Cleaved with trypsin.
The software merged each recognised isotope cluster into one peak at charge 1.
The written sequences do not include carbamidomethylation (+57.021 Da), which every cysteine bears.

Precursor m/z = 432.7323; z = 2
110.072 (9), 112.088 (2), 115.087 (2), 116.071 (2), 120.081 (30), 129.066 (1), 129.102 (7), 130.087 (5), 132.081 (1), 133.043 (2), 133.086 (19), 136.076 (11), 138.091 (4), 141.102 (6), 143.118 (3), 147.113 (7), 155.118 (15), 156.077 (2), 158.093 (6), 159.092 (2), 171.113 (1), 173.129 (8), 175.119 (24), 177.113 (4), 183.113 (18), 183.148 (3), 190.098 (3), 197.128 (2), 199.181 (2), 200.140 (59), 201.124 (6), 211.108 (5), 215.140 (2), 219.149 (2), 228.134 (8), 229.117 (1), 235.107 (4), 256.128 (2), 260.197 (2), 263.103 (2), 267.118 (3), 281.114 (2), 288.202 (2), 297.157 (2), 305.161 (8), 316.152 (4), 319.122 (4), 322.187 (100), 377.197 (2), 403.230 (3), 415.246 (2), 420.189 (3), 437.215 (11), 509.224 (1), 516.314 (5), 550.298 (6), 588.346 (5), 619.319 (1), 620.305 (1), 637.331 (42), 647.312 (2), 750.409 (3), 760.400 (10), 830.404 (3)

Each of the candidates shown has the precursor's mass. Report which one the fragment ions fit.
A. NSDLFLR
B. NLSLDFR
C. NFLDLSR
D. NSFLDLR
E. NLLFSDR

It is B, NLSLDFR. Compare the matched b and y ions: 3 for A, 7 for B, 2 for C, 5 for D and 4 for E.

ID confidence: 0.99
Peak assignments: y1 (175.12) | y2 (322.19) | y3 (437.22) | y4 (550.30) | y5 (637.33) | y6 (750.41) | b2 (228.13) | y1-NH3 (158.09) | y2-NH3 (305.16) | y3-NH3 (420.19) | y5-H2O (619.32) | y5-NH3 (620.31) | b2-NH3 (211.11) | b3-H2O (297.16) | a2 (200.14) | internal LS-CO (173.13) | internal LS-H2O (183.11) | internal LS (201.12) | internal LD (229.12) | internal DF-CO (235.11) | internal DF (263.10) | internal SLD (316.15) | imm R-NH3 (112.09) | imm F (120.08)